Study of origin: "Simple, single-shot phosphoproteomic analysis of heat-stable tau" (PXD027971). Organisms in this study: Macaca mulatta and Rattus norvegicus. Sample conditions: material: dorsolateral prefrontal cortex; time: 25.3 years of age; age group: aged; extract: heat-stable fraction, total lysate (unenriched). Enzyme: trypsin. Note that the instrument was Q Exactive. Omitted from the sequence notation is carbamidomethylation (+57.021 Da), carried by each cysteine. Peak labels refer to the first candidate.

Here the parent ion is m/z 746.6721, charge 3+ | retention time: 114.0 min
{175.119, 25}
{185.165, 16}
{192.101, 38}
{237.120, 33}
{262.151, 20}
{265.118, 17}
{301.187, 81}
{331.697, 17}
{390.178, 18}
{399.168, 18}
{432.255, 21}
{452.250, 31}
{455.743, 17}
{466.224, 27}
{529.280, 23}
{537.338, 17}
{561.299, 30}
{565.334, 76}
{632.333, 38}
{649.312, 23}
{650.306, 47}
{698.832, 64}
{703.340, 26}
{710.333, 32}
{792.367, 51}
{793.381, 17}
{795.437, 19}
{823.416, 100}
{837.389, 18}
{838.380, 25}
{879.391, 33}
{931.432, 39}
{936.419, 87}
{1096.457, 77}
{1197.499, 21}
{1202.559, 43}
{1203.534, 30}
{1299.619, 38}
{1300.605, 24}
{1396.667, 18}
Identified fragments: 175.119 [y1], 262.151 [y2], 432.255 [y4], 455.743 [b8^2+], 561.299 [y5], 632.333 [y6], 792.367 [y7], 879.391 [y8], 936.419 [y9], 1096.457 [y10], 1197.499 [y11]
Top hit: PKHVFSVDMTCGSCAEAVSR (99%)
Modifications: only the fixed ones | Elemental formula: C92H148N28O31S3 | Calculated mass: 2237.0027 Da | Precursor mass error: -3.7 ppm | Explained intensity: 30% | Backbone bonds with an ion: 11 of 19 | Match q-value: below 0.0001 | From protein: Copper transport protein ATOX1 (ATOX1, H9Z3B8) | Residues: 2-21 | Taxon: Macaca mulatta | Residues whose order the peaks leave open: P1-D8, A17-V18